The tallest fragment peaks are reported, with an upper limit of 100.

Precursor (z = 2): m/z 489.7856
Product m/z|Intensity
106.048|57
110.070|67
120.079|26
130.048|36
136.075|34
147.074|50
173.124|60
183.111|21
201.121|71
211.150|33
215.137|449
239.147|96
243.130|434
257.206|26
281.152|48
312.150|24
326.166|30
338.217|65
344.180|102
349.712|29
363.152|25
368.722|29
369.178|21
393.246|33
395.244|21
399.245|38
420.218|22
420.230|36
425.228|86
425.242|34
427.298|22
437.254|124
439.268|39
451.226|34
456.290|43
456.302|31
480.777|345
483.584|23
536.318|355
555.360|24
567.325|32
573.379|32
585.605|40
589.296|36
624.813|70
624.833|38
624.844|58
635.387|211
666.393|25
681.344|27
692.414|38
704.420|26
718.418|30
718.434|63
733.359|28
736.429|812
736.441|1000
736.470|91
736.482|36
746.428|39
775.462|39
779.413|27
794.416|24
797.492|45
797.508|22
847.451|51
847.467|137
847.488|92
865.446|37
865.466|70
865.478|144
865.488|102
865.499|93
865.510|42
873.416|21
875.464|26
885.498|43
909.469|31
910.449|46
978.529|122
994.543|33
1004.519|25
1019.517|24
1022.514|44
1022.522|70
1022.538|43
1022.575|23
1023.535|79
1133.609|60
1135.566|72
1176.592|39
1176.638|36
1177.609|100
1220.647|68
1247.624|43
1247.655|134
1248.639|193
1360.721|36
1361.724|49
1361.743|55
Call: LETVVRVY
Estimated probability: 0.99
Chemical formula: C45H75N11O13 | Monoisotopic mass: 977.5546 Da | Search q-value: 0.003 | Species: Homo sapiens | Measured neutral mass: 977.557 Da | Order taken from the database: none
Identified fragments: 281.152: y2 | 437.254: y3 | 536.318: y4 | 635.387: y5 | 736.441: y6 | 368.722: y6++ | 865.478: y7 | 243.130: b2 | 344.180: b3 | 349.712: b6++ | 797.492: b7 | 399.245: b7++ | 420.230: y3-NH3 | 718.418: y6-H2O | 847.467: y7-H2O | 326.166: b3-H2O | 425.242: b4-H2O | 215.137: a2 | 480.777: prec-H2O++ | 183.111: internal TV-H2O | 201.121: internal TV | 456.290: internal TVVR | 136.075: Imm-Y

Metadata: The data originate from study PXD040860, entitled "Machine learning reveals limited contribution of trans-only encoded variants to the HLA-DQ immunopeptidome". The sample was prepared from Homo sapiens. Recorded for this sample: run type: fraction series; strain: IHW09061; material: HLA-homozygous B lymphoblastoid cells; medium: RPMI with 15% fetal bovine serum and sodium pyruvate; extract: HLA-DQ-bound peptides (SPVL3 antibody affinity eluate); fraction: RP-HPLC fraction 20. No protease step here; the peptides were measured undigested. Data were collected on TripleTOF 5600.